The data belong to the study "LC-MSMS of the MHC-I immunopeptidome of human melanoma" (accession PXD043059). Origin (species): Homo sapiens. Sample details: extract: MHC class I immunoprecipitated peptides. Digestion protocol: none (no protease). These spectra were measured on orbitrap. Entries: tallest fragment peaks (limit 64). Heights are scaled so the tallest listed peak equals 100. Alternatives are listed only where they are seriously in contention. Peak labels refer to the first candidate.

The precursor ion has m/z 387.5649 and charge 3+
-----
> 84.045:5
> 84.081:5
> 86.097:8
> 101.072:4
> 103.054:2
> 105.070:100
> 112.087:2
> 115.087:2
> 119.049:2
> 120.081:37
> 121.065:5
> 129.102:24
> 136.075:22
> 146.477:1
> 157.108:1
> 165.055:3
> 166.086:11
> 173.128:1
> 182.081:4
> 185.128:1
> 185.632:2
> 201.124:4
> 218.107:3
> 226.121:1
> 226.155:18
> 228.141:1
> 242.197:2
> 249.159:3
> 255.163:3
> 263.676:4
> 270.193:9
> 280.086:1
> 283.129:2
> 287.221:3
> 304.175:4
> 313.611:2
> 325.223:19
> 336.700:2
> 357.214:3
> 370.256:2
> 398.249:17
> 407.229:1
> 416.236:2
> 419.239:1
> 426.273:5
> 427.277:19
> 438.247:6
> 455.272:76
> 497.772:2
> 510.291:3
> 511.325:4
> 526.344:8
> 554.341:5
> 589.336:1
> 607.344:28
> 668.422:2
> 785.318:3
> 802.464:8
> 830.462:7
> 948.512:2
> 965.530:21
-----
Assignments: 84.045 imm Q-NH3 | 84.081 imm K-NH3 | 86.097 imm L/I | 101.072 imm Q | 112.087 imm R-NH3 | 136.075 imm Y | 182.081 y1 | 228.141 b4²⁺ | 242.197 a2 | 270.193 b2 | 283.129 y2 | 304.175 y5²⁺ | 325.223 int. VPK | 370.256 a3 | 398.249 b3 | 426.273 int. PKVT | 427.277 a4 | 438.247 b4-NH3 | 455.272 b4 | 510.291 y4 | 526.344 a5 | 554.341 b5 | 589.336 y5-H2O | 607.344 y5
Shortlist:
1. RIQGVPKVTY 99%
Mods: none
Molecular formula: C53H89N15O14
Precursor error: +1.3 ppm
Intensity explained: 47%
Organism: Homo sapiens
Precursor neutral mass: 1159.673 Da